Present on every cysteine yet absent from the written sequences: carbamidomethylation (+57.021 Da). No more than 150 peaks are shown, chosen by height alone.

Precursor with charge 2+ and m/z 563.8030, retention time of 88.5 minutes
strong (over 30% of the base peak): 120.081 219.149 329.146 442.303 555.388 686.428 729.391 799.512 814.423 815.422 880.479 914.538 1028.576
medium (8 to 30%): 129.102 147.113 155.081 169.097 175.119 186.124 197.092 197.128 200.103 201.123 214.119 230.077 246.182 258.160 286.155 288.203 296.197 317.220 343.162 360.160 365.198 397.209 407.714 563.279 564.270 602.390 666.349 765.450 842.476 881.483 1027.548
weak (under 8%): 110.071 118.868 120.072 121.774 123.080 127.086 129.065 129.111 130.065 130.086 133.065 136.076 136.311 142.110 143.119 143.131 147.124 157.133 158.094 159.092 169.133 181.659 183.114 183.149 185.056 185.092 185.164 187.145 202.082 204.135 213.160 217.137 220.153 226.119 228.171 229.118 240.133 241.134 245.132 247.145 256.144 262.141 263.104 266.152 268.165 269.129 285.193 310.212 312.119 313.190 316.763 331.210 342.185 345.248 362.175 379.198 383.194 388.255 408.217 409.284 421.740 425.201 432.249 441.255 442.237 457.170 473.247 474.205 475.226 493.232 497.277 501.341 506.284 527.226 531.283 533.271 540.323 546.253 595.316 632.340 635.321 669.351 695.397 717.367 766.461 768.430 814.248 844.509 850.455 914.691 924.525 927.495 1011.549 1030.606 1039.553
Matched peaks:
814.423  y6+
815.422  y6+ iso1
200.103  b3+
407.714  y6++
288.203  y2+
175.119  y1+
717.367  y5+
285.193  a4+
408.217  y6++ iso1
129.065  b2+
159.092  imm W
313.190  b4+
531.283  y4+
927.495  y7+
158.094  y1-NH3+
Best candidate: GAALPWQDLR - very likely
Calculated monoisotopic mass: 1125.5931 Da | Precursor error: -1.5 ppm | Matched intensity: 16% | Bonds covered: 7 of 9 | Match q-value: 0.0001 | Species: Mycobacterium tuberculosis | Measured neutral mass: 1125.591 Da
Probably co-isolated: VNDLMLPVVK [z=2] - y1+ 147.113, b2+ 214.119, y2+ 246.182, b3+ 329.146, y3+ 345.248, y4+ 442.303, y5+ 555.388, y6+ 686.428, y7+ 799.512, y8+ 914.538, y9+ 1028.576

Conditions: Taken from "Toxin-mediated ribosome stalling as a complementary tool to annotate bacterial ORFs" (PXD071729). Source organism: Mycobacterium tuberculosis H37Rv. Digestion enzyme: trypsin. Data were collected on Orbitrap Eclipse.